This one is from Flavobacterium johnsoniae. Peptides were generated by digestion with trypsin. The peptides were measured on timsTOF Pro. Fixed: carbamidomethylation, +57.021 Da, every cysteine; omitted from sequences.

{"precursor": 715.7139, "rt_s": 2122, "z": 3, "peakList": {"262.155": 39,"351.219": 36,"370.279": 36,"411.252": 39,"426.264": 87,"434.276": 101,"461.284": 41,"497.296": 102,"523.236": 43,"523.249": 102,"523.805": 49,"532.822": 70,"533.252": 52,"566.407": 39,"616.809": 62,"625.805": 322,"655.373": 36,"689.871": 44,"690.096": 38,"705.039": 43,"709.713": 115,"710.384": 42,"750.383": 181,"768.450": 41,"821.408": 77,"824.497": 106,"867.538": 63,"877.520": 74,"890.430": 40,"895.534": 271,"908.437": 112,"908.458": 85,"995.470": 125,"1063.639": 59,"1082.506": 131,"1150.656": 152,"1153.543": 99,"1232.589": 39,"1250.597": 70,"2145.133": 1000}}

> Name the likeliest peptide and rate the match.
{"KLKPVSGNAPASSSANLFDNK": "near certain"}

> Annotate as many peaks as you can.
2145.133: p | 625.805: y12(2+) | 895.534: b9 | 750.383: y6 | 1150.656: b12 | 1082.506: y10 | 995.470: y9 | 709.713: p-18(3+) | 908.437: y8 | 824.497: b8 | 523.249: y4 | 1153.543: y11 | 821.408: y7 | 877.520: b9-18 | 1250.597: y12 | 867.538: a9 | 1063.639: b11 | 533.252: y10-17(2+) | 523.805: b11-17(2+) | 689.871: b15-17(2+) | 890.430: y8-18 | 1232.589: y12-18 | 566.407: b5 | 370.279: b3

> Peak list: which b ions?
b3, b5, b8, b9, b11 and b12.

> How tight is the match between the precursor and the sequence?
Calculated m/z 715.7148 implies an error of -1.3 ppm.

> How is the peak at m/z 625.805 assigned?
That peak, m/z 625.805, is y12(2+): the last 12 residues (PASSSANLFDNK), charge 2+.

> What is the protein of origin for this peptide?
DNA 3'-5' helicase (SAMN05444388_11062, A0A1M5SN30), residues 706 to 726.